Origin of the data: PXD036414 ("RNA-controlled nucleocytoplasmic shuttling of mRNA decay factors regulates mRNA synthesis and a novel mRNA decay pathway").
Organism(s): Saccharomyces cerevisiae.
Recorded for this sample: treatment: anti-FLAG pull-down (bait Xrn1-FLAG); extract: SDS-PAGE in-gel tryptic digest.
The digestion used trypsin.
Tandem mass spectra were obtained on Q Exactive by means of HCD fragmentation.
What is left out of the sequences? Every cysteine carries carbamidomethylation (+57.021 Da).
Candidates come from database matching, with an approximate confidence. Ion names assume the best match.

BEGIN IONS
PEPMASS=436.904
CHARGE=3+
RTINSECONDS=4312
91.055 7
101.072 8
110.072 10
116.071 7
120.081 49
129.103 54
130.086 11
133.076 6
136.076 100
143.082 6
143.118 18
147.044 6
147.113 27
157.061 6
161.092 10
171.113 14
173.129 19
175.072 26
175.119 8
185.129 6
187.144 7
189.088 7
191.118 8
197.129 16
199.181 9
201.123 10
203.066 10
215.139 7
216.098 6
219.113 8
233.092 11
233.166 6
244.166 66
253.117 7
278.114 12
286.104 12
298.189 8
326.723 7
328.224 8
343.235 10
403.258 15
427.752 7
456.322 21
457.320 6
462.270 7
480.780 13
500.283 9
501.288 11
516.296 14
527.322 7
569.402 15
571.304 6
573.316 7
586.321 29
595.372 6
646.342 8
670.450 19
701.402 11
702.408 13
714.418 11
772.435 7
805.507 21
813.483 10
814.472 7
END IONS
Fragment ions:
147.113	y1 +K
586.321	y5
714.418	y6 +K
813.483	y7 +V
480.780	y8++ +F
516.296	y9++ +A
573.316	y10++ +N
278.114	b2 +YN
129.103	y1-H2O
130.086	y1-NH3
120.081	imm F
136.076	imm Y
Call: YNAFVKPNLDK (confidence 0.99)
PTMs: none; Chemical formula: C61H93N15O17; Theoretical neutral mass: 1307.6874 Da; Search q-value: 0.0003; Source protein: Outer spore wall assembly protein SHE10 (SHE10, P53075); Position in protein: 130-140; Stretches of unproven order: P7-D10